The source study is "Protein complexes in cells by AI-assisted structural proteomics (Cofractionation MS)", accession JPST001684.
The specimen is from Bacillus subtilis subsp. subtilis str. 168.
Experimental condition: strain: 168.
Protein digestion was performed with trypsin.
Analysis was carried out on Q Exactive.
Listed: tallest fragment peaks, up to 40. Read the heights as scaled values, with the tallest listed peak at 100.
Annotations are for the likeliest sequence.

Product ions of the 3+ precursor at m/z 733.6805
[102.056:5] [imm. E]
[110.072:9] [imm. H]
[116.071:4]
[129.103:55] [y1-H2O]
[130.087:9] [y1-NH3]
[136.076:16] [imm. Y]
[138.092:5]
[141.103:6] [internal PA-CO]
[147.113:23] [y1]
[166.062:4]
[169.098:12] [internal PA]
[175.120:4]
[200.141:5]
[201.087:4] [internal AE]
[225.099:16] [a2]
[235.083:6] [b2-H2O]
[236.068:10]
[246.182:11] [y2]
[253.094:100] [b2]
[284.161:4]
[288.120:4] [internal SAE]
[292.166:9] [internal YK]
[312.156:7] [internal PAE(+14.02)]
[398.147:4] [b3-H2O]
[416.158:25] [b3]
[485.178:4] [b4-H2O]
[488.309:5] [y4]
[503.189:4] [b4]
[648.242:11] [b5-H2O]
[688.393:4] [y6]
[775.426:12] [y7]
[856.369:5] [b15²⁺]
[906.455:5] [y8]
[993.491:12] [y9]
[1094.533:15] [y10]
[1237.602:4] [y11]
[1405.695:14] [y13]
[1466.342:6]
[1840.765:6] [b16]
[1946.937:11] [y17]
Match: DHYSYKPAE(+14.02)TSMSAEELVK (90%)
Chemical formula: C96H147N23O34S; Precursor mass error: -0.2 ppm; Intensity explained: 91%; Protein match: Uncharacterized protein YjoA (yjoA, O34334); Residues: 28-46